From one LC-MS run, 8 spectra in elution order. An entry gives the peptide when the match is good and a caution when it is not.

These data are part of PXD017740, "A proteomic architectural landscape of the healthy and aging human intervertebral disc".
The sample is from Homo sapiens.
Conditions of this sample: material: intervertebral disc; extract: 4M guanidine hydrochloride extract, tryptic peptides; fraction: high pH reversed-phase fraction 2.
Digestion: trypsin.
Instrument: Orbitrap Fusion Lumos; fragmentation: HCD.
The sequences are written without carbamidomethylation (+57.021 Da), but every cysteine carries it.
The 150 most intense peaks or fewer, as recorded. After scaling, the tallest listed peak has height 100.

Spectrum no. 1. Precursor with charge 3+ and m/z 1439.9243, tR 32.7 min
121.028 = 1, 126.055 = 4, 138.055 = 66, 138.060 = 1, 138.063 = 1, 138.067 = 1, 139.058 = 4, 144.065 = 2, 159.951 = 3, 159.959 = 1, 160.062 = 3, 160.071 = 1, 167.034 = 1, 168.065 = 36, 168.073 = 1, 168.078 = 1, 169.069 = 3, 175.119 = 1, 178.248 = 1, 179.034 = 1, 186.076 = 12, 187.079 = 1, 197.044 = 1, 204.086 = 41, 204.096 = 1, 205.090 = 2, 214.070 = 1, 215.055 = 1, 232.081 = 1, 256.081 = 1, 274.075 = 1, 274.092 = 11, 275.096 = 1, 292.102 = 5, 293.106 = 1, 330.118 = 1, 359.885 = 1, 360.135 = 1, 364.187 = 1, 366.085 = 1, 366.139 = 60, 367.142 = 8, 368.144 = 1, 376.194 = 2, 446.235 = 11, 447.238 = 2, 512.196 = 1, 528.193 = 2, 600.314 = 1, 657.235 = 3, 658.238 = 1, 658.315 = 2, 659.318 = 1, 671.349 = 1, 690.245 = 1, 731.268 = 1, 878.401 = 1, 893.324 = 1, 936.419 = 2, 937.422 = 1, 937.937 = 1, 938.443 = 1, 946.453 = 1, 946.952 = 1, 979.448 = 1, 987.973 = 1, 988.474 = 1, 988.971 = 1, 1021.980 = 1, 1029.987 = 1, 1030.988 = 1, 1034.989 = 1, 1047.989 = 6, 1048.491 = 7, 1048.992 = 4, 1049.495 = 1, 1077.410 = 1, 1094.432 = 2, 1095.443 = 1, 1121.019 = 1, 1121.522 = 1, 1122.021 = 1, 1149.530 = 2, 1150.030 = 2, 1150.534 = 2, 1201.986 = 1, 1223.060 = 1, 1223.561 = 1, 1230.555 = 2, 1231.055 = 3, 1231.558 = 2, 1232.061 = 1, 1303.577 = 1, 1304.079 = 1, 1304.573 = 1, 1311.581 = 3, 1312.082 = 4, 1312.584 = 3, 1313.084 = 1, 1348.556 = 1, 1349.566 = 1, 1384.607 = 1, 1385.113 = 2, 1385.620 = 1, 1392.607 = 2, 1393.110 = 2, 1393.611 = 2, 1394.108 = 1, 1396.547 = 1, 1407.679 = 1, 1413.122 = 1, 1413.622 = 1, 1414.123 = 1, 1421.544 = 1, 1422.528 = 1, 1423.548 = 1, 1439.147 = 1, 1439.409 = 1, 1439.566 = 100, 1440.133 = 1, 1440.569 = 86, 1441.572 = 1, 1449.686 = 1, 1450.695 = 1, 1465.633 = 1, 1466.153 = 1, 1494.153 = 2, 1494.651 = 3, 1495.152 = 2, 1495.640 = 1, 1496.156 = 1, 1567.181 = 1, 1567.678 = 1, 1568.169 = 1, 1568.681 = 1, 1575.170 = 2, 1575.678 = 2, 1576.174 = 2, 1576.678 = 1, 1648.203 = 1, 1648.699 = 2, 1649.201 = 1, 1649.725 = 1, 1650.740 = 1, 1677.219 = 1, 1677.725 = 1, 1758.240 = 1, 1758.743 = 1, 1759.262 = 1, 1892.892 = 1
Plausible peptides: none found

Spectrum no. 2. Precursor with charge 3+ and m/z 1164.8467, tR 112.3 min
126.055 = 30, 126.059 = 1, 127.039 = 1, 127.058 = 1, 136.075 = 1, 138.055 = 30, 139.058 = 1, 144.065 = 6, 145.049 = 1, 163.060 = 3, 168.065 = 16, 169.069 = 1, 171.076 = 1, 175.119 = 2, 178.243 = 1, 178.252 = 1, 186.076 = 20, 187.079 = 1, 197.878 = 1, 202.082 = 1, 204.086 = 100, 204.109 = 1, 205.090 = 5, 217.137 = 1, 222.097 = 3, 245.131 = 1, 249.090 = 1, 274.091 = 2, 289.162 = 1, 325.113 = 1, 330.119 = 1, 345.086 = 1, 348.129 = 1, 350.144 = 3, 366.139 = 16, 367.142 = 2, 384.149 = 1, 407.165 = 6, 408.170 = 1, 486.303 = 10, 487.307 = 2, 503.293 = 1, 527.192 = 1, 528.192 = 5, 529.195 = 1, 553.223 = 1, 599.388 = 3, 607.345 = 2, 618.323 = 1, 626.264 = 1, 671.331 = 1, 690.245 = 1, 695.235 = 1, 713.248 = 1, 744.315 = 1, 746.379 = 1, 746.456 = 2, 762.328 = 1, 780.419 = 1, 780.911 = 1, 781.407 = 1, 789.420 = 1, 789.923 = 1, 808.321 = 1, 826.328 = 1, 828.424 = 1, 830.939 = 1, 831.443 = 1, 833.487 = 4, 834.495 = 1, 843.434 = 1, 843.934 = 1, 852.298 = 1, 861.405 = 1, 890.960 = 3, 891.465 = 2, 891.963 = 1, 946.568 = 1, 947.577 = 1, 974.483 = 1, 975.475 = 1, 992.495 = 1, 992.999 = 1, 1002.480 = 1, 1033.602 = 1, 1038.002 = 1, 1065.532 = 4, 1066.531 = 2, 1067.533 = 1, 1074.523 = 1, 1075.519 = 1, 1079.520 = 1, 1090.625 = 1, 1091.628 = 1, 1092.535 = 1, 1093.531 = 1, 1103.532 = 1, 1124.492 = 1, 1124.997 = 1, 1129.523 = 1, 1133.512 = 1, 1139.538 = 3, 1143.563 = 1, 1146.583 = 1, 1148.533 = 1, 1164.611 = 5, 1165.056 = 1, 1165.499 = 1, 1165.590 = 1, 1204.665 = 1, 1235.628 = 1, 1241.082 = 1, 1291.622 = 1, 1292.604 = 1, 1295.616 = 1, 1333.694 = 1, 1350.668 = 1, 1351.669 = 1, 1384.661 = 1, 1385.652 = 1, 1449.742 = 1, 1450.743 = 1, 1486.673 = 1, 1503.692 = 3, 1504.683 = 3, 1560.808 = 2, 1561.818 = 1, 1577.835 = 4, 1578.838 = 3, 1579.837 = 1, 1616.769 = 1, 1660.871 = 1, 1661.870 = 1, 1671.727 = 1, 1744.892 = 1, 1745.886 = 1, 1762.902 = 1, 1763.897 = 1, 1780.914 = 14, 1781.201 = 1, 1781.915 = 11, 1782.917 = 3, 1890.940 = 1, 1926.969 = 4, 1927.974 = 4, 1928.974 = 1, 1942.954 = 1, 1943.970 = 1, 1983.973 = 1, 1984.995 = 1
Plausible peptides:
- MIENGSLSFLPTLR with an N-glycan of about 1915 Da, composition not settled (0.90)
Peak identities:
* 175.119 = y1
* 486.303 = y4
* 599.388 = y5
* 746.456 = y6
* 833.487 = y7
* 946.568 = y8
* 1090.625 = y10
* 138.055 = ox HexNAc fragment
* 144.065 = ox HexNAc fragment
* 168.065 = ox HexNAc-2H2O
* 186.076 = ox HexNAc-H2O
* 204.086 = ox HexNAc
* 366.139 = ox HexHexNAc
* 528.192 = ox Hex2HexNAc
* 789.420 = Y0++
* 890.960 = Y1++
* 1065.532 = Y2+Fuc++
* 1577.835 = Y0
* 1780.914 = Y1
* 1926.969 = Y1+Fuc
* 139.058 = ox HexNAc fragment iso1
* 169.069 = ox HexNAc-2H2O iso1
* 187.079 = ox HexNAc-H2O iso1
* 205.090 = ox HexNAc iso1
* 367.142 = ox HexHexNAc iso1
* 487.307 = y4 iso1
* 529.195 = ox Hex2HexNAc iso1
* 789.923 = Y0++ iso1
* 834.495 = y7 iso1
* 891.465 = Y1++ iso1
* 891.963 = Y1++ iso2
* 947.577 = y8 iso1
* 1091.628 = y10 iso1
* 1578.838 = Y0 iso1
* 1579.837 = Y0 iso2
* 1781.915 = Y1 iso1
* 1782.917 = Y1 iso2
* 1927.974 = Y1+Fuc iso1
* 1928.974 = Y1+Fuc iso2

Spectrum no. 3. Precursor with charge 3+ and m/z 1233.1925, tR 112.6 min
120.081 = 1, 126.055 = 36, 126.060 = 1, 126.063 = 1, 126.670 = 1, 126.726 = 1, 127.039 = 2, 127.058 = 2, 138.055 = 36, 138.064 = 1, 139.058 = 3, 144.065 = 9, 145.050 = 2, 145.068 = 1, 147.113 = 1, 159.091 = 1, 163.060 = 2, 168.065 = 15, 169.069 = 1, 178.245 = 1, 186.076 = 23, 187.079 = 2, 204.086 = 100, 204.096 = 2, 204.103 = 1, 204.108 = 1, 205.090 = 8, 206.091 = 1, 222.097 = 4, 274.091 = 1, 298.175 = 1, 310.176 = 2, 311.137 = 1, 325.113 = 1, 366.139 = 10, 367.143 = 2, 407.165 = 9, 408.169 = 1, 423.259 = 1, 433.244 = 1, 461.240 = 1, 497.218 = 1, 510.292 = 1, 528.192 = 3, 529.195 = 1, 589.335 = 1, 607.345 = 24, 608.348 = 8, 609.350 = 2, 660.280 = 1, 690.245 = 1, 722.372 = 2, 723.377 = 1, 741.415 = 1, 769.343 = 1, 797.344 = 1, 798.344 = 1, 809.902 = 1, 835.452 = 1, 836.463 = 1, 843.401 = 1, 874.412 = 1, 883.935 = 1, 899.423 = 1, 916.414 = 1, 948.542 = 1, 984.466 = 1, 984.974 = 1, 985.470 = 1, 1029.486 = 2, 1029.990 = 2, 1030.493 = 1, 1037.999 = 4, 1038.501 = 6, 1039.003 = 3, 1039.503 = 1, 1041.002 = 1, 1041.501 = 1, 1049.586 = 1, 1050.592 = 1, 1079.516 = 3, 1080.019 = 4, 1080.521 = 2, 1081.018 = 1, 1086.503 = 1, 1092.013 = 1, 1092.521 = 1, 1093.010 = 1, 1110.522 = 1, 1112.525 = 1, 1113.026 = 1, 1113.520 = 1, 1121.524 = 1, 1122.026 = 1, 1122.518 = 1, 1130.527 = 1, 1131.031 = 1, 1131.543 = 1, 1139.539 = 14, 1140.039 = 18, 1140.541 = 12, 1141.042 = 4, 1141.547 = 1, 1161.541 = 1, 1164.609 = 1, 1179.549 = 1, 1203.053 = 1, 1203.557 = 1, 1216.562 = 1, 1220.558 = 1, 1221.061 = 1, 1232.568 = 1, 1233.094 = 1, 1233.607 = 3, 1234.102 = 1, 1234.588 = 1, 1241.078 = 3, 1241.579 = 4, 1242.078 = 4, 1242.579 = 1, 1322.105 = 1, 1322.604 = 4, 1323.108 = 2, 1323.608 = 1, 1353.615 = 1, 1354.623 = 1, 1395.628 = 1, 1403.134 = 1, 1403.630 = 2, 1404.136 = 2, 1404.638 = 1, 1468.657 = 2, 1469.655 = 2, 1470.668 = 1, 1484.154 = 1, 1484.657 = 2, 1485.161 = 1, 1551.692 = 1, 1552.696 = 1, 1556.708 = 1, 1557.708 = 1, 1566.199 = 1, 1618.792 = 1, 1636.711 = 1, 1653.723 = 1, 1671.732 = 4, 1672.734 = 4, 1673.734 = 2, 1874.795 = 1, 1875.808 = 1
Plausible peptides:
- YFWYHN(HexNAc4Hex5)DTLLDPSLYK (0.90)
Formula: C163H237N25O72 | Monoisotopic mass: 3696.5652 Da | Share of listed intensity explained: 70% | Bonds covered: 7 of 15 | Protein's organism: Homo sapiens
Peak identities:
* 310.176 = y2
* 607.345 = y5
* 722.372 = y6
* 835.452 = y7
* 1049.586 = y9
* 497.218 = b3
* 797.344 = b5
* 1468.657 = b11
* 769.343 = a5
* 138.055 = ox HexNAc fragment
* 144.065 = ox HexNAc fragment
* 168.065 = ox HexNAc-2H2O
* 186.076 = ox HexNAc-H2O
* 204.086 = ox HexNAc
* 366.139 = ox HexHexNAc
* 528.192 = ox Hex2HexNAc
* 1037.999 = Y0++
* 1139.539 = Y1++
* 1241.078 = Y2++
* 1322.105 = Y3++
* 1403.134 = Y4++
* 298.175 = int(PSL)
* 461.240 = int(PSLY)
* 139.058 = ox HexNAc fragment iso1
* 145.068 = ox HexNAc fragment iso1
* 169.069 = ox HexNAc-2H2O iso1
* 187.079 = ox HexNAc-H2O iso1
* 367.143 = ox HexHexNAc iso1
* 529.195 = ox Hex2HexNAc iso1
* 608.348 = y5 iso1
* 609.350 = y5 iso2
* 723.377 = y6 iso1
* 798.344 = b5 iso1
* 836.463 = y7 iso1
* 1038.501 = Y0++ iso1
* 1039.003 = Y0++ iso2
* 1039.503 = Y0++ iso3
* 1050.592 = y9 iso1
* 1140.039 = Y1++ iso1
* 1140.541 = Y1++ iso2
* 1141.042 = Y1++ iso3
* 1241.579 = Y2++ iso1
* 1242.078 = Y2++ iso2
* 1242.579 = Y2++ iso3
* 1322.604 = Y3++ iso1
* 1323.108 = Y3++ iso2
* 1323.608 = Y3++ iso3
* 1403.630 = Y4++ iso1
* 1404.136 = Y4++ iso2
* 1404.638 = Y4++ iso3
* 1469.655 = b11 iso1
* 1470.668 = b11 iso2

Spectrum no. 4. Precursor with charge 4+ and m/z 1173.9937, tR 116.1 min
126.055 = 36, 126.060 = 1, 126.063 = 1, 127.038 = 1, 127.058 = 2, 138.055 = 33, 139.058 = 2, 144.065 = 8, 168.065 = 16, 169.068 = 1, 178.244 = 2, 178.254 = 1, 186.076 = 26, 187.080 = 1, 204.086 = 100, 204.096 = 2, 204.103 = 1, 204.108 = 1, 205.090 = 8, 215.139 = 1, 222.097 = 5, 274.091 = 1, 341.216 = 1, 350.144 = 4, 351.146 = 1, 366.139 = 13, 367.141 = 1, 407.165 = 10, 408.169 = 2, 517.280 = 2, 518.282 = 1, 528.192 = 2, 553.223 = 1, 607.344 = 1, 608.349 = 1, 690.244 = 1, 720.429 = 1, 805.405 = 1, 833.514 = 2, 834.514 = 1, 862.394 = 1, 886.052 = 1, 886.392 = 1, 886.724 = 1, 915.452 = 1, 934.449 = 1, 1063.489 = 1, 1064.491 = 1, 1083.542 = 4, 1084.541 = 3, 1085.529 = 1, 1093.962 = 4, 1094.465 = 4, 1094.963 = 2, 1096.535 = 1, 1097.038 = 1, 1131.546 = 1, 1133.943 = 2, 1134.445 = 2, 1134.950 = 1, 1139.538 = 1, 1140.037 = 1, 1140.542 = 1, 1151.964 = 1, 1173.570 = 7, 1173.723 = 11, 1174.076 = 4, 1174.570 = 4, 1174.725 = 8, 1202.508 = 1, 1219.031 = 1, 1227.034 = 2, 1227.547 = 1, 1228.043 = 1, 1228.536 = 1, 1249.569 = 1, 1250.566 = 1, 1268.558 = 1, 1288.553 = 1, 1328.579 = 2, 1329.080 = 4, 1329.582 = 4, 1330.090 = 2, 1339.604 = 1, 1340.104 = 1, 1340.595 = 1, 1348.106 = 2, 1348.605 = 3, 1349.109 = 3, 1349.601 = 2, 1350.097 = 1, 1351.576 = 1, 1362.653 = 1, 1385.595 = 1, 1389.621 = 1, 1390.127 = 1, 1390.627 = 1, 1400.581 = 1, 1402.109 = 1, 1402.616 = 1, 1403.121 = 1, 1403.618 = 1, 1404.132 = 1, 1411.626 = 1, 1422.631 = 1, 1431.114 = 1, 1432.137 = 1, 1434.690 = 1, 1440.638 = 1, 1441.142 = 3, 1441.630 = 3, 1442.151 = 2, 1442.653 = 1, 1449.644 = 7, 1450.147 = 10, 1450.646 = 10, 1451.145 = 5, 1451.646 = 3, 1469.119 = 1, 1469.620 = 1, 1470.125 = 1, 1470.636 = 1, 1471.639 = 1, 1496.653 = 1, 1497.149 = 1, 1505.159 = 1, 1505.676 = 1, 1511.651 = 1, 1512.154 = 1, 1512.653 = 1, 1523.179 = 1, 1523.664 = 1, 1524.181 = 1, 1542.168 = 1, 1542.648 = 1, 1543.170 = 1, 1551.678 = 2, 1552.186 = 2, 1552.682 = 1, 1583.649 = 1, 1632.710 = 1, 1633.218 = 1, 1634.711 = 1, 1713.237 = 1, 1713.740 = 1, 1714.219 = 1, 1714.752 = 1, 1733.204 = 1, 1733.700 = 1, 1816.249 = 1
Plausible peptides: unassigned

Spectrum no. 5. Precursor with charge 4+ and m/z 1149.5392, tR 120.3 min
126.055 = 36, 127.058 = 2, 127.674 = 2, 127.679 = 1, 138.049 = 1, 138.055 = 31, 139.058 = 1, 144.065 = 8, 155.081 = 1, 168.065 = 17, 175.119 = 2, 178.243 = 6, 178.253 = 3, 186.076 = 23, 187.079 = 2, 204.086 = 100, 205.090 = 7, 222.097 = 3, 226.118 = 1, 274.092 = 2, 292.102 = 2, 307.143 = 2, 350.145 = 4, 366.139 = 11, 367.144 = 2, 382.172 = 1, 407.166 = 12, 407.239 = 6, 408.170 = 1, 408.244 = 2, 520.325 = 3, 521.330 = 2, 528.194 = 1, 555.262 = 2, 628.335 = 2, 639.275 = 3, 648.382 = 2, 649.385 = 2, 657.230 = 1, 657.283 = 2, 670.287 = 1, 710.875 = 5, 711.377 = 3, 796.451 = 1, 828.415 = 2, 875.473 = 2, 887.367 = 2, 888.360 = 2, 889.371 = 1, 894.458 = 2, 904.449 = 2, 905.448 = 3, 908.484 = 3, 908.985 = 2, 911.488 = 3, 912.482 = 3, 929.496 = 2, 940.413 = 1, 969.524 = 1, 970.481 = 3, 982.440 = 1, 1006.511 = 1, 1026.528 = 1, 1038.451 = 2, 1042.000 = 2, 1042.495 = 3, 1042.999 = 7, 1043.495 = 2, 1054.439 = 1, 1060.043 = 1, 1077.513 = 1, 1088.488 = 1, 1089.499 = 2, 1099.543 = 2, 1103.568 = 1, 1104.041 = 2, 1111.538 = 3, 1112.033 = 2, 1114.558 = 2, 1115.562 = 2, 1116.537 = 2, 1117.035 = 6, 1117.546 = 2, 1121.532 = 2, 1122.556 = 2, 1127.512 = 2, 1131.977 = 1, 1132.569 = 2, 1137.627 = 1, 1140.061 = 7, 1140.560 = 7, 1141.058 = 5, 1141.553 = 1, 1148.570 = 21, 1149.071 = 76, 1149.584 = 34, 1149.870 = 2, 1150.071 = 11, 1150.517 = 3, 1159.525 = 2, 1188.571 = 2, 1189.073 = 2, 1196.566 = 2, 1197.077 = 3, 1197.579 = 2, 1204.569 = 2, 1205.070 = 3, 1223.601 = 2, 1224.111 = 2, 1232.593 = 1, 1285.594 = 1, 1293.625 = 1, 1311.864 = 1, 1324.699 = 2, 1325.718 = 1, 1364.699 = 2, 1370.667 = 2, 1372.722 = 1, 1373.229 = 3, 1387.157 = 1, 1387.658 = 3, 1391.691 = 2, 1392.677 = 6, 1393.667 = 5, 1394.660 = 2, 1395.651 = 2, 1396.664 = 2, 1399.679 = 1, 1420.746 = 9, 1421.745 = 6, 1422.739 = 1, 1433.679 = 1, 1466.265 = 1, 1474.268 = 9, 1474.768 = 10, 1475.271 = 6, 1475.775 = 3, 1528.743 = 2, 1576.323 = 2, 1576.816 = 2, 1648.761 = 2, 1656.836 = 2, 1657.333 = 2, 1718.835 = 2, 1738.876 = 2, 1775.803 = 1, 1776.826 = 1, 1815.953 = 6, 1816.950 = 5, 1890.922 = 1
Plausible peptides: no peptide assigned

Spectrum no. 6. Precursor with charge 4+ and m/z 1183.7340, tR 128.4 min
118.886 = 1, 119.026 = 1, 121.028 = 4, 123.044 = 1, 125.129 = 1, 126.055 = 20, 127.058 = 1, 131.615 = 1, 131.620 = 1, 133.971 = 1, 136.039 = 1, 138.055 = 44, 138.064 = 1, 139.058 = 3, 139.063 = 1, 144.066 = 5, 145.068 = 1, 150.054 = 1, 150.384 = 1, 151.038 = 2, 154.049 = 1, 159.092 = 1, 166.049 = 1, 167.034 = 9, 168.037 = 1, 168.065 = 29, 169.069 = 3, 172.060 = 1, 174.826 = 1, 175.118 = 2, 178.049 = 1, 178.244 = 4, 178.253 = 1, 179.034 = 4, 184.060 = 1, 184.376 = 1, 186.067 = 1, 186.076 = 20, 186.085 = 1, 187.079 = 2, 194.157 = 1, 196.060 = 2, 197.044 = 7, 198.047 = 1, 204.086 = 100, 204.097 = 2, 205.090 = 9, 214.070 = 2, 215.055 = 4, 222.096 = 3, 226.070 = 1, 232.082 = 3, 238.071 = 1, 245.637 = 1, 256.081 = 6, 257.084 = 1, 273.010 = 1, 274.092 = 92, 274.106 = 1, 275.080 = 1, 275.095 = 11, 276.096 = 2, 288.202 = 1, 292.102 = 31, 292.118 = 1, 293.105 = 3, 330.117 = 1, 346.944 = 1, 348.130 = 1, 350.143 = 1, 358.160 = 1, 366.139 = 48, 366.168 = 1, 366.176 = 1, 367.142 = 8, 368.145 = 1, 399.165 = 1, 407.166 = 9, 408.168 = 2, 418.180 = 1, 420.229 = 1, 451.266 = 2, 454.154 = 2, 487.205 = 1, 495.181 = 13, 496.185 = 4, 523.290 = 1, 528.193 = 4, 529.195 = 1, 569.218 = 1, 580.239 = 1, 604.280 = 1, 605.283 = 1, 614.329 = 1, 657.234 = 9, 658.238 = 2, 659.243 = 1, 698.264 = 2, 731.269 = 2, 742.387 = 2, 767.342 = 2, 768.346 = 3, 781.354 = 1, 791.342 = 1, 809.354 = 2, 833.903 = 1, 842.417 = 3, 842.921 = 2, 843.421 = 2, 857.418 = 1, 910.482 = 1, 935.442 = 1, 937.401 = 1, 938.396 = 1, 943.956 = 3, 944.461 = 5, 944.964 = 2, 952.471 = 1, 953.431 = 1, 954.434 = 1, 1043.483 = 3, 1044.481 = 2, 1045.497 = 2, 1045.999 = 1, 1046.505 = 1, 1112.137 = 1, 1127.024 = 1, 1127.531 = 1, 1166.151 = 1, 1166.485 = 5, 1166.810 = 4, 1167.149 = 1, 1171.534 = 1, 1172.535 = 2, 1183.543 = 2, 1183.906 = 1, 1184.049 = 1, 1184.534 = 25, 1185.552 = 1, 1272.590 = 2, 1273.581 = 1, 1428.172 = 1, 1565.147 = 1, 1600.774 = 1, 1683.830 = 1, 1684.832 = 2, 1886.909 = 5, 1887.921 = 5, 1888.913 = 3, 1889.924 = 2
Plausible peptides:
- LANLTQGEDQYYLR, glycosylated (about 3048 Da of glycan, composition uncertain) (0.90)
Peak identities:
* 175.118 = y1
* 288.202 = y2
* 451.266 = y3
* 742.387 = y5
* 1043.483 = y8
* 1171.534 = y9
* 1272.590 = y10
* 138.055 = ox HexNAc fragment
* 144.066 = ox HexNAc fragment
* 168.065 = ox HexNAc-2H2O
* 186.076 = ox HexNAc-H2O
* 204.086 = ox HexNAc
* 274.092 = ox NeuAc-H2O
* 292.102 = ox NeuAc
* 366.139 = ox HexHexNAc
* 528.193 = ox Hex2HexNAc
* 657.234 = ox HexHexNAcNeuAc
* 842.417 = Y0++
* 943.956 = Y1++
* 1045.497 = Y2++
* 1683.830 = Y0
* 1886.909 = Y1
* 186.085 = int(AN)
* 139.058 = ox HexNAc fragment iso1
* 145.068 = ox HexNAc fragment iso1
* 169.069 = ox HexNAc-2H2O iso1
* 187.079 = ox HexNAc-H2O iso1
* 205.090 = ox HexNAc iso1
* 275.095 = ox NeuAc-H2O iso1
* 276.096 = ox NeuAc-H2O iso2
* 293.105 = ox NeuAc iso1
* 367.142 = ox HexHexNAc iso1
* 368.145 = ox HexHexNAc iso2
* 529.195 = ox Hex2HexNAc iso1
* 658.238 = ox HexHexNAcNeuAc iso1
* 659.243 = ox HexHexNAcNeuAc iso2
* 842.921 = Y0++ iso1
* 843.421 = Y0++ iso2
* 944.461 = Y1++ iso1
* 944.964 = Y1++ iso2
* 1044.481 = y8 iso1
* 1045.999 = Y2++ iso1
* 1046.505 = Y2++ iso2
* 1172.535 = y9 iso1
* 1684.832 = Y0 iso1
* 1887.921 = Y1 iso1
* 1888.913 = Y1 iso2
* 1889.924 = Y1 iso3

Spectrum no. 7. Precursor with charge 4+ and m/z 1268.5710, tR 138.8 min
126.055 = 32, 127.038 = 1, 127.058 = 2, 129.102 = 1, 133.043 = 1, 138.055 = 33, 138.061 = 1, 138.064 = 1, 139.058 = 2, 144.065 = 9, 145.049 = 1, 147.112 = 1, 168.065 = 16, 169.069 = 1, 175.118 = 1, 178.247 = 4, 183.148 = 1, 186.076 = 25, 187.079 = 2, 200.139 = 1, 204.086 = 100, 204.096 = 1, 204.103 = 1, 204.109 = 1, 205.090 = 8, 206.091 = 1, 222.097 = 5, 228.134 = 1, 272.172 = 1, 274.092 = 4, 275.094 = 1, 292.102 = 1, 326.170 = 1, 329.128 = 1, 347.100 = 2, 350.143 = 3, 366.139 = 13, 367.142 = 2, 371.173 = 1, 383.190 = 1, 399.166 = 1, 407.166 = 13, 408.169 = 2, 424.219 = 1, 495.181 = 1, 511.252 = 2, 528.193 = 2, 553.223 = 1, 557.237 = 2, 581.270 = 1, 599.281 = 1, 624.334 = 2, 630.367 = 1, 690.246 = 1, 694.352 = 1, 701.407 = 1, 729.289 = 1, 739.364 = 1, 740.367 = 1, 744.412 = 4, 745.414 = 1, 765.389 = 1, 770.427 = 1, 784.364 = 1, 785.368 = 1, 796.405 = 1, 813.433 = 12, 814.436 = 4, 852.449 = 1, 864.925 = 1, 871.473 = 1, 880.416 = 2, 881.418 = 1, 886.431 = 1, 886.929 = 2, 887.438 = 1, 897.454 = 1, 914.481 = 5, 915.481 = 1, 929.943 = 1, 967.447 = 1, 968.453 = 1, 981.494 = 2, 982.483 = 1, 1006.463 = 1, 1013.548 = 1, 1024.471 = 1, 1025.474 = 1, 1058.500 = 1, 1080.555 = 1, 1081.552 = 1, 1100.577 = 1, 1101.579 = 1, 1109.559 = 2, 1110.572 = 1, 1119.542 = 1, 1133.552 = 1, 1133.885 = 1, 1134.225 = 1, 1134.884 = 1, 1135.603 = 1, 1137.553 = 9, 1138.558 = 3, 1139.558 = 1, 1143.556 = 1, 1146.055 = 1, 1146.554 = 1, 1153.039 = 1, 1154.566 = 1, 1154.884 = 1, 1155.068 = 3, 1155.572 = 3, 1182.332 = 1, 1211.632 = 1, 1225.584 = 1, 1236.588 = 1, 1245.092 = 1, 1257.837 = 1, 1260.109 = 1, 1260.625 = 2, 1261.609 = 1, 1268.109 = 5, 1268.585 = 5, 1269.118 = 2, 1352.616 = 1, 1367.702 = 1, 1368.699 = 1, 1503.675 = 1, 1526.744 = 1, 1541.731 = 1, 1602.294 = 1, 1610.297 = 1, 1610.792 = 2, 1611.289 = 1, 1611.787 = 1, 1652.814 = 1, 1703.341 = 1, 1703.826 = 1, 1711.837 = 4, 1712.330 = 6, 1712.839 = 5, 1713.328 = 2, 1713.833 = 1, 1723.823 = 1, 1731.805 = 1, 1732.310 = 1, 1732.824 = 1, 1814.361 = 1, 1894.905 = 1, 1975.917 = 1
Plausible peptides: not identified

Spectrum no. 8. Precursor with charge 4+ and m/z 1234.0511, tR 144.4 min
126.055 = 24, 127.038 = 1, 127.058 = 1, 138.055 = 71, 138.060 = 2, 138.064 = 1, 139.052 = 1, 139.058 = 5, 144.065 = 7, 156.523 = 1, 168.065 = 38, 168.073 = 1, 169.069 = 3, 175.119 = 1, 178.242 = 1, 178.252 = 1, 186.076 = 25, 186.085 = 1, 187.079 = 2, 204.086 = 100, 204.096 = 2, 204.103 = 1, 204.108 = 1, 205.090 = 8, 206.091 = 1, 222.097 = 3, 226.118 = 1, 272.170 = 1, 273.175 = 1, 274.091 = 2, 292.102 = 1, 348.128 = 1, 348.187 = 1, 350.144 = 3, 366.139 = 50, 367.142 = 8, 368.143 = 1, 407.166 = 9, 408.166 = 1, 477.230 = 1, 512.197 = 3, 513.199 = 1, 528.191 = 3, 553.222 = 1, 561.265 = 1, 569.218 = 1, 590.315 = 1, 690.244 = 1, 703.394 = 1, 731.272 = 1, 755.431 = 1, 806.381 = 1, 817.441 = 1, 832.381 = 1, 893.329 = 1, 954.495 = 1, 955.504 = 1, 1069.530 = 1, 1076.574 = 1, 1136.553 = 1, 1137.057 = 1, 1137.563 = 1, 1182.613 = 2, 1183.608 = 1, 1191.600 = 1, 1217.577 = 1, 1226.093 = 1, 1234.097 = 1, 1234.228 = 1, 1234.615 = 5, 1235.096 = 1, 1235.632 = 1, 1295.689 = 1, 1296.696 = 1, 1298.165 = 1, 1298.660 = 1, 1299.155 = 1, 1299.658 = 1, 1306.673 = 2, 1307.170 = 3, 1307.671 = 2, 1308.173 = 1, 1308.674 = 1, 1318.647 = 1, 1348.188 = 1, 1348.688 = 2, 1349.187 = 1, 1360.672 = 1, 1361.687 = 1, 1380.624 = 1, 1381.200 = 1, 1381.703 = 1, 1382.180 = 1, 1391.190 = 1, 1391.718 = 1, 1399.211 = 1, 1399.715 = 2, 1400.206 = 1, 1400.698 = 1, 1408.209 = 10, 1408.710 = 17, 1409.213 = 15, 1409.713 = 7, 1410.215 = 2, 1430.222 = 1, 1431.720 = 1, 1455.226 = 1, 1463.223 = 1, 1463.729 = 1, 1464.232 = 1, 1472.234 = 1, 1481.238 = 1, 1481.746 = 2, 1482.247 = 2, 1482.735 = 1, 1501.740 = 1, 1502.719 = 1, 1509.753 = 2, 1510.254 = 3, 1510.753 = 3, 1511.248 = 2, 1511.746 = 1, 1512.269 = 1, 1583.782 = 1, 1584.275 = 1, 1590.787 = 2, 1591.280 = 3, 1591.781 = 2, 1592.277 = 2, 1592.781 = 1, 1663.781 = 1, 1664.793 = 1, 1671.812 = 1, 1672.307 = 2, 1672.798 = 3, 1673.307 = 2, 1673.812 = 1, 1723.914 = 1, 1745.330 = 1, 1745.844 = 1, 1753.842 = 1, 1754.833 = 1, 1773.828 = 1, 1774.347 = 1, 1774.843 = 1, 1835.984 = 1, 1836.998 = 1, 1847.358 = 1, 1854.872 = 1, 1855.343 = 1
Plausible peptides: not identified